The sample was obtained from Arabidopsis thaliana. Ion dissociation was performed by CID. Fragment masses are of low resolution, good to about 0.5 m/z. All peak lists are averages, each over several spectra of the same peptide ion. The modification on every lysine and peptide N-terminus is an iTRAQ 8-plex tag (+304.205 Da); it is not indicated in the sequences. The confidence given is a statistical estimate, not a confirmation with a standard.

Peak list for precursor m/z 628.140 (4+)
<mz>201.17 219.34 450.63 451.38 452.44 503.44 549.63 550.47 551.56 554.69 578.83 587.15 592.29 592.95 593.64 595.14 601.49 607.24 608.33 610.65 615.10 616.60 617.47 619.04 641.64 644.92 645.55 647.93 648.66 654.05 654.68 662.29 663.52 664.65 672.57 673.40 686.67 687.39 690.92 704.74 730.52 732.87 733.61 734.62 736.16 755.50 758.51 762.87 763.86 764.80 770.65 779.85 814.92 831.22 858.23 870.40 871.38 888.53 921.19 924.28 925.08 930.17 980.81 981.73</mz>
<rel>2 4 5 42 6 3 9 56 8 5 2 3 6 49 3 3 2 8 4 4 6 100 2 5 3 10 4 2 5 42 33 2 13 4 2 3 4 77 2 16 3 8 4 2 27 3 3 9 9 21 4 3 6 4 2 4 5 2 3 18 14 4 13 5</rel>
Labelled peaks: y1 +K (451.38), y2 +V (550.47), y3 +L (663.52), y8 2+ (755.50), b2 +VV (503.44), b5 +PAV (770.65), b10 2+ (831.22), b11 2+ +D (888.53), b12 2+ +A (924.28), b13 2+ +L (980.81), y3-H2O (645.55), y1 isotope (452.44), y2 isotope (551.56), y3 isotope (664.65)
Sequences that fit:
* VVPAVTEEVKDALVK 99%
Calculated mass: 2508.5295 Da; Backbone bonds with an ion: 8 of 14; Source protein: Eukaryotic translation initiation factor 2 subunit alpha homolog (At2g40290, Q9SIZ2)